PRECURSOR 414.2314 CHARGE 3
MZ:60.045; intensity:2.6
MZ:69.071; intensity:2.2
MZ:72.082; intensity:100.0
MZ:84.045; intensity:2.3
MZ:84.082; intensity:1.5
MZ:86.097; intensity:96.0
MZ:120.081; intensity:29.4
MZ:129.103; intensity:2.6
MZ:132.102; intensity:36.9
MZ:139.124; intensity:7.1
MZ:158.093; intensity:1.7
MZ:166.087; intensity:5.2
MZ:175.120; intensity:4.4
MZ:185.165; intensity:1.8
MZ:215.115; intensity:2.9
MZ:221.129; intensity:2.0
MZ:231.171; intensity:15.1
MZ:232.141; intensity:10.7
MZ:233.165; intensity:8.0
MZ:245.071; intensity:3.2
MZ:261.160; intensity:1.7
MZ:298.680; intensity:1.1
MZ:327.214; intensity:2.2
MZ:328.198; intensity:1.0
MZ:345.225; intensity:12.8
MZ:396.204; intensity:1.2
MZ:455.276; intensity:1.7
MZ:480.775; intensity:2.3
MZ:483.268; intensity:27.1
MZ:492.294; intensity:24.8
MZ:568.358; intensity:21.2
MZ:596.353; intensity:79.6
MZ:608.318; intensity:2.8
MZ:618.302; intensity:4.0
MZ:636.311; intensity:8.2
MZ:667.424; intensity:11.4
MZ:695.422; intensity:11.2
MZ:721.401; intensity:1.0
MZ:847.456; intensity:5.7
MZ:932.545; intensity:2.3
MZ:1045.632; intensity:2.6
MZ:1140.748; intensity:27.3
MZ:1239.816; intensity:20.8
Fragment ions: y1 +R 175.120 | y2 +G 232.141 | y3 +I 345.225 | y4 +F 492.294 | b6 636.311 | y1-NH3 158.093 | y2-NH3 215.115 | y3-H2O 327.214 | y3-NH3 328.198 | b6-H2O 618.302 | a1 60.045 | a6 608.318 | imm L/I 86.097 | imm F 120.081
Top hit: SRFTGSIFIGR
Confidence in the match: 0.99
Not ruled out: none in contention
Molecular formula: C56H89N17O15; Precursor mass error: -0.0 ppm; Intensity explained: 33%; Protein match: 5'-3' exoribonuclease 1 (XRN1, Q8IZH2); Position in protein: 929-939; Species: Homo sapiens

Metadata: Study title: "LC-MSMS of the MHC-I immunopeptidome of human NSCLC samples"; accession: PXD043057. The sample was obtained from Homo sapiens. Conditions of this sample: material: lung tumor tissue; clinical group: non-small cell lung carcinoma; extract: MHC class I immunoprecipitation (W6/32), eluted peptides. Keep in mind that nobody digested this sample with a protease before measuring it. Instrument for these spectra: orbitrap.